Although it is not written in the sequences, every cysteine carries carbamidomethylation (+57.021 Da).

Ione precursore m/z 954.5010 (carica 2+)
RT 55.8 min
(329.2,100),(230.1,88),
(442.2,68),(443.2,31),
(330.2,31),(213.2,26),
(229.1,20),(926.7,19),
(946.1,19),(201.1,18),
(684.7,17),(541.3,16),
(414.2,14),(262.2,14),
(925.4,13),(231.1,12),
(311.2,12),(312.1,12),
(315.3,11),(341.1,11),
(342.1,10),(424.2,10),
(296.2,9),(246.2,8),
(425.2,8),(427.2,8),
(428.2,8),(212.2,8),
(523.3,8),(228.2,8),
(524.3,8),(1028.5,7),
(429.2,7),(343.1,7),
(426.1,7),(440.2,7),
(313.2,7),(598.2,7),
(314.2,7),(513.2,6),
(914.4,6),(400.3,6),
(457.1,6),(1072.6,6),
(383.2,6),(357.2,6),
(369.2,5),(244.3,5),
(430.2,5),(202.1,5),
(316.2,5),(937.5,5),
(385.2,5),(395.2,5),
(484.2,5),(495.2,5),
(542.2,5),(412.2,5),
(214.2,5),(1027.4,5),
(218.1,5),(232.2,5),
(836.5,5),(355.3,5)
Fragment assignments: y(4) 598.2, y(7) 914.4, y(8) 1027.4, b(2) 230.1, b(3) 329.2, b(4) 442.2, b(5) 541.3, b(2)-H2O 212.2, b(2)-NH3 213.2, b(3)-H2O 311.2, b(4)-H2O 424.2, b(5)-H2O 523.3, a(4) 414.2, a(5) 513.2, b(5) iso1 542.2
Likeliest peptide: TQVLVPNELTQSFFER (0.90)
Modifications: none
Precursor mass error: +4.5 ppm
Intensity explained: 45%
Precursor neutral mass: 1906.987 Da

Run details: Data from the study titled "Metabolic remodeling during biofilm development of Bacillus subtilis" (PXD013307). The sample under study is from Bacillus subtilis subsp. subtilis NCIB 3610 = ATCC 6051 = DSM 10. Sample details: strain: NCIB 3610; material: pellicle biofilm cells; time: 28 h. Proteolysis was carried out with trypsin. The experiment used HCD for fragmentation. Expect fragment mass errors of up to 0.5 m/z.